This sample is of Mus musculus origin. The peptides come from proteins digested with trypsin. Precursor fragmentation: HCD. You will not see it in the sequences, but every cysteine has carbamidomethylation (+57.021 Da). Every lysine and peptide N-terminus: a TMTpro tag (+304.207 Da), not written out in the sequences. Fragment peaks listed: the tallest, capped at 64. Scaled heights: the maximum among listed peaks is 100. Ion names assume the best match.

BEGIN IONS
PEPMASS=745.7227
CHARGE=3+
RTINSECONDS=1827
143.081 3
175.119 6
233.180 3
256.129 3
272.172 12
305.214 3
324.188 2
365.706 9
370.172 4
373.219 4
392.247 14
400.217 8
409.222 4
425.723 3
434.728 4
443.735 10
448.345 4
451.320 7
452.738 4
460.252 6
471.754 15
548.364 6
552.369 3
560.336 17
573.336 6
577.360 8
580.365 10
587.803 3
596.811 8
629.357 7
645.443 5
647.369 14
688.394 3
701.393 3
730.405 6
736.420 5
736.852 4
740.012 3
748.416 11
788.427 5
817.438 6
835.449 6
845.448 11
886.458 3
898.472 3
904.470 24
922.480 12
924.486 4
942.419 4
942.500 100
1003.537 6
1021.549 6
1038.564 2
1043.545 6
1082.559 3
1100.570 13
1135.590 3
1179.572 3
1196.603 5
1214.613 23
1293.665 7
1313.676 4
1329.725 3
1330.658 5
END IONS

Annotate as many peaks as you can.
m/z 175.119: y1 +R
m/z 272.172: y2 +P
m/z 373.219: y3 +T
m/z 460.252: y4 +S
m/z 573.336: y5 +L
m/z 701.393: y6 +Q
m/z 788.427: y7 +S
m/z 845.448: y8 +G
m/z 942.500: y9 +P
m/z 471.754: y9++
m/z 1043.545: y10 +T
m/z 1100.570: y11 +G
m/z 1214.613: y12 +N
m/z 1313.676: y13 +V
m/z 392.247: b1 +S
m/z 560.336: b3 +PA
m/z 647.369: b4 +S
m/z 748.416: b5 +T
m/z 835.449: b6 +S
m/z 922.480: b7 +S
m/z 1021.549: b8 +V
m/z 1135.590: b9 +N
m/z 1293.665: b11 +GT
m/z 924.486: y9-H2O
m/z 1082.559: y11-H2O
m/z 1196.603: y12-H2O
m/z 629.357: b4-H2O
m/z 730.405: b5-H2O
m/z 817.438: b6-H2O
m/z 904.470: b7-H2O
m/z 1003.537: b8-H2O
m/z 256.129: int PAS
m/z 370.172: int NGTP
m/z 305.214: intact tag

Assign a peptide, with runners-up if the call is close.
SPASTSSVNGTPGSQLSTPR
Certainty: firm, 99%

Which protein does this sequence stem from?
Serine/threonine-protein kinase DCLK1 (Dclk1, Q9JLM8), residues 307 to 326.